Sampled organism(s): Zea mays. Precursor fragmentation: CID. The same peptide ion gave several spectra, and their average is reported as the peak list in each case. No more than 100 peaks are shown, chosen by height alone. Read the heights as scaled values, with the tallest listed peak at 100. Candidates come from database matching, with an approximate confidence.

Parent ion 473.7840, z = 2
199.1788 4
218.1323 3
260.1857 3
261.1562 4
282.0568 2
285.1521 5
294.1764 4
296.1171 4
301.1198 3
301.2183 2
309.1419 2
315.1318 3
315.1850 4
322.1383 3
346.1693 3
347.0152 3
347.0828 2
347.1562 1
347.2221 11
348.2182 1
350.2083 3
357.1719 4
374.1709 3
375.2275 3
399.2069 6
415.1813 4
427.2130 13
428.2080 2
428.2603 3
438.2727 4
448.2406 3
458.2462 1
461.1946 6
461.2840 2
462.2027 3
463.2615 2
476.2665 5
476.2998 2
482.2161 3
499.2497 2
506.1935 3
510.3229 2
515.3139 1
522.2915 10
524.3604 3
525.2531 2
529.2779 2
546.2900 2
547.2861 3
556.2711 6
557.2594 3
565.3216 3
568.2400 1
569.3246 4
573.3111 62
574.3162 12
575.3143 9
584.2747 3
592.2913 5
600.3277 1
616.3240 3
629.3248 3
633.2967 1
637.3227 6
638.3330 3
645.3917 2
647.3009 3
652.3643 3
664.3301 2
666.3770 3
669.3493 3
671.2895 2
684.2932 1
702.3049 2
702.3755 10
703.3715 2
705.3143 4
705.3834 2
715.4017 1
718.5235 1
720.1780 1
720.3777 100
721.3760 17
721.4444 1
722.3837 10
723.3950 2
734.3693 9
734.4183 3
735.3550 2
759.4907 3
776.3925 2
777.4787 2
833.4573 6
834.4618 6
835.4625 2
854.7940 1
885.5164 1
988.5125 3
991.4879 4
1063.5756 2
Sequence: LIFPESLK
Estimated confidence: very high
Lower-ranked matches: none
Mods: none | Elemental formula: C46H75N9O12 | Calculated monoisotopic mass: 945.5535 Da | Backbone bonds with an ion: 5 of 7 | Residues whose order the peaks leave open: S6-K8
Peak labels: 199.1788 is a2, 261.1562 is int. IF, 347.2221 is y3, 427.2130 is int. PESL, 458.2462 is y4-H2O, 461.1946 is int. FPES, 462.2027 is int. FPES iso1, 476.2665 is y4, 573.3111 is y5, 574.3162 is y5 iso1, 575.3143 is y5 iso2, 600.3277 is b5, 669.3493 is b6-H2O, 702.3755 is y6-H2O, 703.3715 is y6-H2O iso1, 720.3777 is y6, 721.3760 is y6 iso1, 722.3837 is y6 iso2, 723.3950 is y6 iso3, 833.4573 is y7, 834.4618 is y7 iso1, 835.4625 is y7 iso2